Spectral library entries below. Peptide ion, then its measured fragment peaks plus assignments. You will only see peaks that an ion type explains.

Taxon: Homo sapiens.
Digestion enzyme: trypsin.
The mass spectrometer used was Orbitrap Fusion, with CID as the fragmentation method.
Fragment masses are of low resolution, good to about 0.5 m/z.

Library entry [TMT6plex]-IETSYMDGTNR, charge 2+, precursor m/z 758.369
430.21 64 y4-NH3
444.35 25 a2
447.23 596 y4
448.29 57 y4 isotope
472.30 93 b2 or y8 2+
573.37 41 b3
642.35 28 b4-H2O
660.23 68 b4
749.55 289 precursor-H2O 2+
805.34 33 b5-H2O
823.33 79 b5
856.09 43 y7
943.14 56 y8
954.27 96 b6
1044.11 99 y9
1045.04 25 y9 isotope
1069.31 999 b7
1173.14 107 y10
1174.10 32 y10 isotope
1227.25 28 b9
1341.40 42 b10
Confidence: 99%

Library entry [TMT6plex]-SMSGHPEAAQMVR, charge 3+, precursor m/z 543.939
365.28 189 b5 2+
451.38 999 y8 2+
478.36 121 b7 2+
513.81 75 b8 2+
519.91 31 y9 2+
533.30 62 y4
535.06 68 b3
537.96 140 precursor-H2O 3+
592.30 209 b4
613.72 126 b10 2+
675.28 232 y6
676.35 58 y6 isotope
678.77 69 b11 2+
701.24 121 a5
729.24 606 b5
730.42 86 b5 isotope
804.25 81 y7
805.32 24 y7 isotope
901.30 270 y8
902.32 81 y8 isotope
Confidence: 99%

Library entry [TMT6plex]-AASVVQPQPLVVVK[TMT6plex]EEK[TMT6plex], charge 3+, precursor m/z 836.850
372.29 60 b2
376.37 86 y1
459.35 129 b3
496.48 51 y4 2+
505.43 93 y2
540.44 58 b4-H2O
554.45 48 b9 2+
558.38 254 b4
559.45 60 b4 isotope
595.59 107 y6 2+
634.47 110 y3
644.97 84 y7 2+
657.42 311 b5
658.53 62 b5 isotope
750.15 529 y9 2+
785.62 999 b6
805.27 257 y10-H2O 2+
862.69 765 y11 2+
926.72 115 y12 2+
938.46 84 b14 2+
976.18 217 y13 2+
1003.06 93 b15 2+
1010.60 292 b8
1067.09 223 b16 2+
1069.51 55 y15 2+
1104.67 99 y16 2+
1288.59 81 y7
1498.98 171 y9
1500.01 82 y9 isotope
1724.14 81 y11
Confidence: 99%